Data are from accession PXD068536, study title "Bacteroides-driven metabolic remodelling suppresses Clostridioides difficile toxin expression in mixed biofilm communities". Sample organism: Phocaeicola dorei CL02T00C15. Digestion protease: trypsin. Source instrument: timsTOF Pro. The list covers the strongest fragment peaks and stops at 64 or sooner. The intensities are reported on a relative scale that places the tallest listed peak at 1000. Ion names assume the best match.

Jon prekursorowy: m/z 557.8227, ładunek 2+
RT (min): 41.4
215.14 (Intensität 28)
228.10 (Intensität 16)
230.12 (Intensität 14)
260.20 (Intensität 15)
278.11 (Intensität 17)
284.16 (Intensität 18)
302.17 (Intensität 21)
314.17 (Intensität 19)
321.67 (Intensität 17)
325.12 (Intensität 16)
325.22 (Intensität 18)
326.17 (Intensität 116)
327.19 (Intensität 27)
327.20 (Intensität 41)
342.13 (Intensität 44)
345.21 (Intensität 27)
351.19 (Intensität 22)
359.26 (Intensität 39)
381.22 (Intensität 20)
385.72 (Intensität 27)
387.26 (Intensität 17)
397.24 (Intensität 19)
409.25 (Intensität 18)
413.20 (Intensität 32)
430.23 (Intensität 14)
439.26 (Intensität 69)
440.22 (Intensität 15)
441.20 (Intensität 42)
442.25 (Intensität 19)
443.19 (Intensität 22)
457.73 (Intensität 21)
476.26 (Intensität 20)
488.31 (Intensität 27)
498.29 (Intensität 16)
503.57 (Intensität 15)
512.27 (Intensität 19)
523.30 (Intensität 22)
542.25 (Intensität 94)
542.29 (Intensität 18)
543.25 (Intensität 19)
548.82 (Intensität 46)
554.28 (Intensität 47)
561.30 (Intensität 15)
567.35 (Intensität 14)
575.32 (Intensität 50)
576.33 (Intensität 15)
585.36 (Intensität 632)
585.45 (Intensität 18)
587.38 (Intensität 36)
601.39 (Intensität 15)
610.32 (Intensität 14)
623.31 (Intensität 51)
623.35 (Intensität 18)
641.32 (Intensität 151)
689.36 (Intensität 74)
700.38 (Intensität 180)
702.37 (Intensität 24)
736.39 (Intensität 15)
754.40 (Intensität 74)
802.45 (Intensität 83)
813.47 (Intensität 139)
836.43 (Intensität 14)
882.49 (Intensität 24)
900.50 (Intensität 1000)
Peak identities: 215.14 b2, 260.20 y2, 284.16 b3-H2O, 302.17 b3, 326.17 internal IDP, 342.13 internal DPE, 359.26 y3, 397.24 b4-H2O, 413.20 internal SIDP, 441.20 internal DPEV, 488.31 y4, 498.29 y9-H2O++, 512.27 b5-H2O, 548.82 p-H2O++, 567.35 y5-H2O, 585.36 y5, 700.38 y6, 813.47 y7, 882.49 y8-H2O, 900.50 y8
What it could be:
#1 TISIDPEVIK (near certain)
Mods: none
Molecular formula: C50H87N11O17
Intensity explained: 64%
Bonds covered: 7 of 9
Observed mass: 1113.631 Da
Order not fixed by the main ion series: T1-I2, I9-K10